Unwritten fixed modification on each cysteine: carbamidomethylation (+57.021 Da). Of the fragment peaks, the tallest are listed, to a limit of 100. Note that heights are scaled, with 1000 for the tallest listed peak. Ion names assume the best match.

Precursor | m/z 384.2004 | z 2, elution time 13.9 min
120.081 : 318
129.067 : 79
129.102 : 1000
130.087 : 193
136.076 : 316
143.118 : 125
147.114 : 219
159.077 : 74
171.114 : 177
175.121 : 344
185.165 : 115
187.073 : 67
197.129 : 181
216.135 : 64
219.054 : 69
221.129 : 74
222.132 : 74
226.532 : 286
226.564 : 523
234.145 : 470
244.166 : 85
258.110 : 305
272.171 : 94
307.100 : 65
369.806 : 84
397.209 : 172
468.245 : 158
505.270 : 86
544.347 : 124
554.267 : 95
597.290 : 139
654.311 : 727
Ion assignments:
129.10 → y1-H2O
130.09 → y1-NH3
136.08 → Imm-Y
143.12 → a2
147.11 → y1
171.11 → b2
216.14 → y2-H2O
234.15 → y2
258.11 → internal-GEA
397.21 → y3
468.25 → y4
597.29 → y5
654.31 → y6
Hits:
#1 LGEAYSK (0.99)
Chemical formula: C34H54N8O12; Matched intensity: 59%; Bond coverage: 6 of 6; Order not fixed by the main ion series: none

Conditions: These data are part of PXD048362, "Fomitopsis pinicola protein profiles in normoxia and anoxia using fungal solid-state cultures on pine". The sample material stems from Fomitopsis pinicola. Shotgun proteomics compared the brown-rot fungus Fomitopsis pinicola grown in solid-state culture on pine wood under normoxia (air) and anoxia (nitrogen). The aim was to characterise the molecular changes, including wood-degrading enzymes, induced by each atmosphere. The proteins were cleaved with trypsin. Analysis was carried out on Orbitrap Exploris 480.